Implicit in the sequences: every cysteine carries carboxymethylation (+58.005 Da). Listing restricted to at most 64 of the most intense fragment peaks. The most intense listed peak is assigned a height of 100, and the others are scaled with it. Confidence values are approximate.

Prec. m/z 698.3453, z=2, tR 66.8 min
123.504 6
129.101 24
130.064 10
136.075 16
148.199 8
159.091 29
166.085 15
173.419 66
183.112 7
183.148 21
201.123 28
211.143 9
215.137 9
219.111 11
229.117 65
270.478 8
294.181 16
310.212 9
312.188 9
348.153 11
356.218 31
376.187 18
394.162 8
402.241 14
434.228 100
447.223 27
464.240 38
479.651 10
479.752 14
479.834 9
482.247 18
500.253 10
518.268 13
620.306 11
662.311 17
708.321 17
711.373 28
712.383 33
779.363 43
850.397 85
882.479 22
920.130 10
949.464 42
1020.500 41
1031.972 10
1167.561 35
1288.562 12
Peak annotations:
708.321: y6
779.363: y7
850.397: y8
949.464: y9
1020.500: y10
1167.561: y11
229.117: b2
376.187: b3
447.223: b4
129.101: y1-18
201.123: a2
348.153: EFA internal
Best hit: VEFAVAATDCIAK
Match confidence: confident
PTMs: only the fixed ones; Elemental formula: C61H98N14O21S; Theoretical neutral mass: 1394.6752 Da; Error: +0.6 ppm; Explained intensity: 40%; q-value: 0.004; Organism: Bos taurus; Neutral mass: 1394.676 Da

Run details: Material from Homo sapiens was analysed. Experimental condition: strain: adipose-derived mesenchymal stromal cells; material: conditioned medium; treatment: none (resting); extract: proteins retained on 3 kDa filter. Digest: trypsin. The mass spectrometer used for acquisition was Orbitrap Fusion.